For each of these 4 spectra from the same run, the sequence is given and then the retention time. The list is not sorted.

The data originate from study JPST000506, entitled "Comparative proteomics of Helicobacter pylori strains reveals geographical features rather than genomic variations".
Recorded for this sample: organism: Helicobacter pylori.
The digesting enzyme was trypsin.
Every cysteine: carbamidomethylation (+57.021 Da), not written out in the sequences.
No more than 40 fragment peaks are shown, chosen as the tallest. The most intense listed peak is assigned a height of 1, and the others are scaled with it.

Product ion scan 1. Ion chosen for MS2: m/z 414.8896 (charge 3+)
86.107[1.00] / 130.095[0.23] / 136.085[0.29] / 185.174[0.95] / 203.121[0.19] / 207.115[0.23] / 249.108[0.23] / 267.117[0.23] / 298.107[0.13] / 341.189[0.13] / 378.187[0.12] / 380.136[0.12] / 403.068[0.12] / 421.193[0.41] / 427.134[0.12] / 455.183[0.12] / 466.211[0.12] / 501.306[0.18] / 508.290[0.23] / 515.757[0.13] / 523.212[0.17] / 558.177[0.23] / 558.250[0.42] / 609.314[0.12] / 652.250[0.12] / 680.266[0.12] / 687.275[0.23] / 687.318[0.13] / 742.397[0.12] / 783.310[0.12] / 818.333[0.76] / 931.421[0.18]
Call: VIVIMEHCNK (99%)
Ion assignments:
86.107[1.00] "?" / 130.095[0.23] "?" / 136.085[0.29] "?" / 185.174[0.95] "?" / 203.121[0.19] "?" / 207.115[0.23] "?" / 249.108[0.23] "?" / 267.117[0.23] "?" / 298.107[0.13] "?" / 341.189[0.13] "?" / 378.187[0.12] "?" / 380.136[0.12] "?" / 403.068[0.12] "?" / 421.193[0.41] "y3" / 427.134[0.12] "?" / 455.183[0.12] "?" / 466.211[0.12] "y7++" / 501.306[0.18] "?" / 508.290[0.23] "?" / 515.757[0.13] "y8++" / 523.212[0.17] "?" / 558.177[0.23] "?" / 558.250[0.42] "y4" / 609.314[0.12] "?" / 652.250[0.12] "?" / 680.266[0.12] "?" / 687.275[0.23] "?" / 687.318[0.13] "?" / 742.397[0.12] "?" / 783.310[0.12] "?" / 818.333[0.76] "y6" / 931.421[0.18] "y7"
RT: 51.9 min

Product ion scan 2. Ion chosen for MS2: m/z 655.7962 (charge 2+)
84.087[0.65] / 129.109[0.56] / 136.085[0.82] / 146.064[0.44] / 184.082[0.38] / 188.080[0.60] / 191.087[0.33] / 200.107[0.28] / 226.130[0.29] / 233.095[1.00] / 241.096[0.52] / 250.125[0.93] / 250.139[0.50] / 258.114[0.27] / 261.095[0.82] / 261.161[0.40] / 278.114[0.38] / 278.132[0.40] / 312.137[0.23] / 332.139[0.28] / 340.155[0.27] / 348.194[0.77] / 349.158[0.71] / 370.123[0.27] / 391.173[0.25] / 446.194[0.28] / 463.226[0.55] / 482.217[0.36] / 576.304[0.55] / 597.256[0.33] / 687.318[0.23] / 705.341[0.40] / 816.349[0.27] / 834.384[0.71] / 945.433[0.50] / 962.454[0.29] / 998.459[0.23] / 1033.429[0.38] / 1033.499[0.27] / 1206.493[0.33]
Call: NYAQEELDSNK (99%)
Ion assignments:
84.087[0.65] "?" / 129.109[0.56] "?" / 136.085[0.82] "?" / 146.064[0.44] "?" / 184.082[0.38] "?" / 188.080[0.60] "?" / 191.087[0.33] "?" / 200.107[0.28] "?" / 226.130[0.29] "?" / 233.095[1.00] "?" / 241.096[0.52] "?" / 250.125[0.93] "a2" / 250.139[0.50] "?" / 258.114[0.27] "?" / 261.095[0.82] "?" / 261.161[0.40] "y2" / 278.114[0.38] "b2" / 278.132[0.40] "?" / 312.137[0.23] "?" / 332.139[0.28] "?" / 340.155[0.27] "?" / 348.194[0.77] "y3" / 349.158[0.71] "b3" / 370.123[0.27] "?" / 391.173[0.25] "?" / 446.194[0.28] "y4-NH3" / 463.226[0.55] "y4" / 482.217[0.36] "?" / 576.304[0.55] "y5" / 597.256[0.33] "?" / 687.318[0.23] "y6-H2O" / 705.341[0.40] "y6" / 816.349[0.27] "?" / 834.384[0.71] "y7" / 945.433[0.50] "y8-NH3" / 962.454[0.29] "y8" / 998.459[0.23] "?" / 1033.429[0.38] "b9-NH3" / 1033.499[0.27] "y9" / 1206.493[0.33] "?"
RT: 43.5 min

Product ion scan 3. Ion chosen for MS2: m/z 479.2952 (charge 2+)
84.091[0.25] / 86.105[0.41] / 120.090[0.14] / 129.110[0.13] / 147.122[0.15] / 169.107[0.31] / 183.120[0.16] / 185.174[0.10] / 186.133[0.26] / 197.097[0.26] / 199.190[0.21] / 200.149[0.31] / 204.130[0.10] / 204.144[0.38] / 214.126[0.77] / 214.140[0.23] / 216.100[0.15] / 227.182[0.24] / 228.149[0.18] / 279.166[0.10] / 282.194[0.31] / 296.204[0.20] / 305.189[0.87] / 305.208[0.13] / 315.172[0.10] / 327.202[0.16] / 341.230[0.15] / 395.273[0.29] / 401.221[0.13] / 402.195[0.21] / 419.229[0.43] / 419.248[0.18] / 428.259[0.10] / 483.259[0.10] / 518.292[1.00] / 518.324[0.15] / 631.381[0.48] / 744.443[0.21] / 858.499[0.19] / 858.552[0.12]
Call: VNLIVNTGK (99%)
Ion assignments:
84.091[0.25] "?" / 86.105[0.41] "?" / 120.090[0.14] "?" / 129.110[0.13] "?" / 147.122[0.15] "?" / 169.107[0.31] "?" / 183.120[0.16] "?" / 185.174[0.10] "?" / 186.133[0.26] "?" / 197.097[0.26] "?" / 199.190[0.21] "?" / 200.149[0.31] "?" / 204.130[0.10] "y2" / 204.144[0.38] "?" / 214.126[0.77] "?" / 214.140[0.23] "?" / 216.100[0.15] "?" / 227.182[0.24] "?" / 228.149[0.18] "?" / 279.166[0.10] "?" / 282.194[0.31] "?" / 296.204[0.20] "?" / 305.189[0.87] "?" / 305.208[0.13] "?" / 315.172[0.10] "?" / 327.202[0.16] "b3" / 341.230[0.15] "?" / 395.273[0.29] "?" / 401.221[0.13] "y4-H2O" / 402.195[0.21] "y4-NH3" / 419.229[0.43] "y4" / 419.248[0.18] "?" / 428.259[0.10] "?" / 483.259[0.10] "?" / 518.292[1.00] "y5" / 518.324[0.15] "?" / 631.381[0.48] "y6" / 744.443[0.21] "?" / 858.499[0.19] "y8" / 858.552[0.12] "?"
RT: 70.3 min

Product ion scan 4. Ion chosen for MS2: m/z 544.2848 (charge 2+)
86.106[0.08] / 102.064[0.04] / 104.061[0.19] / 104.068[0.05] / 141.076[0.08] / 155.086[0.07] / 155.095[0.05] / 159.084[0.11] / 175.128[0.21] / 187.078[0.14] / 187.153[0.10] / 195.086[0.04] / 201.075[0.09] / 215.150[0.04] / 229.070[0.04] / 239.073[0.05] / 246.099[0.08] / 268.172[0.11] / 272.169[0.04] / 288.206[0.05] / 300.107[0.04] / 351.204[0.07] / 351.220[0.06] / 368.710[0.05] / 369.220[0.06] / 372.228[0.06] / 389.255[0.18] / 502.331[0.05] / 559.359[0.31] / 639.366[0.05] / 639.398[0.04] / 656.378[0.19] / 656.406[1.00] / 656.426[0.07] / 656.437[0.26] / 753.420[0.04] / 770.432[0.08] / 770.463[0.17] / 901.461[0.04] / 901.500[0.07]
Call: GEMNPGITLR (99%)
Ion assignments:
86.106[0.08] "?" / 102.064[0.04] "?" / 104.061[0.19] "?" / 104.068[0.05] "?" / 141.076[0.08] "?" / 155.086[0.07] "?" / 155.095[0.05] "?" / 159.084[0.11] "?" / 175.128[0.21] "?" / 187.078[0.14] "?" / 187.153[0.10] "?" / 195.086[0.04] "?" / 201.075[0.09] "?" / 215.150[0.04] "?" / 229.070[0.04] "?" / 239.073[0.05] "?" / 246.099[0.08] "?" / 268.172[0.11] "?" / 272.169[0.04] "?" / 288.206[0.05] "y2" / 300.107[0.04] "b3-H2O" / 351.204[0.07] "?" / 351.220[0.06] "?" / 368.710[0.05] "?" / 369.220[0.06] "?" / 372.228[0.06] "y3-NH3" / 389.255[0.18] "y3" / 502.331[0.05] "y4" / 559.359[0.31] "y5" / 639.366[0.05] "?" / 639.398[0.04] "y6-NH3" / 656.378[0.19] "?" / 656.406[1.00] "y6" / 656.426[0.07] "?" / 656.437[0.26] "?" / 753.420[0.04] "y7-NH3" / 770.432[0.08] "?" / 770.463[0.17] "y7" / 901.461[0.04] "?" / 901.500[0.07] "y8"
RT: 97.7 min